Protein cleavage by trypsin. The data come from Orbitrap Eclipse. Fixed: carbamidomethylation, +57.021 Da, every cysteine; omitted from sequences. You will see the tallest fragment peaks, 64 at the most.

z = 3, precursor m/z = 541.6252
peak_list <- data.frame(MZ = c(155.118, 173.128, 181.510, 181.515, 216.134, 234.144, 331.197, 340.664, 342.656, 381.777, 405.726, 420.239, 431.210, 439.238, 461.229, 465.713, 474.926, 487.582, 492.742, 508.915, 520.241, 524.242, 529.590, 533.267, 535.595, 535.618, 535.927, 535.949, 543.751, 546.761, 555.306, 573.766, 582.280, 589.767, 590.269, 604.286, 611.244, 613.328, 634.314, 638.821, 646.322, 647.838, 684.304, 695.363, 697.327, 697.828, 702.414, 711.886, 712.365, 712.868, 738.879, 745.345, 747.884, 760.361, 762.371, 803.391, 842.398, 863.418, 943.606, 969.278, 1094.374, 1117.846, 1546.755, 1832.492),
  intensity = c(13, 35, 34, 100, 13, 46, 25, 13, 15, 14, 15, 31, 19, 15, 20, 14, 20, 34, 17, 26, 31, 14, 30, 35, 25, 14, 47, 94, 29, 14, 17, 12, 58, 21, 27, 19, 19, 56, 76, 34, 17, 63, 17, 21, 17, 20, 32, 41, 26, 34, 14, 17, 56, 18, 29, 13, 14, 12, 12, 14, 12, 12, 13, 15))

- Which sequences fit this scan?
  KADAQGGGVHGNAILSK
P(correct): 99%

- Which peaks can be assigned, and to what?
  [(234.144, "y2"), (702.414, "y7"), (420.239, "y8^2"), (555.306, "y12^2"), (712.365, "y15^2"), (747.884, "y16^2"), (461.229, "b10^2"), (546.761, "b12^2"), (582.280, "b13^2"), (638.821, "b14^2"), (695.363, "b15^2"), (738.879, "b16^2"), (216.134, "y2-18"), (573.766, "b13-17^2"), (535.618, "p-18^3"), (535.949, "p-17^3"), (712.868, "y15^2 M+1")]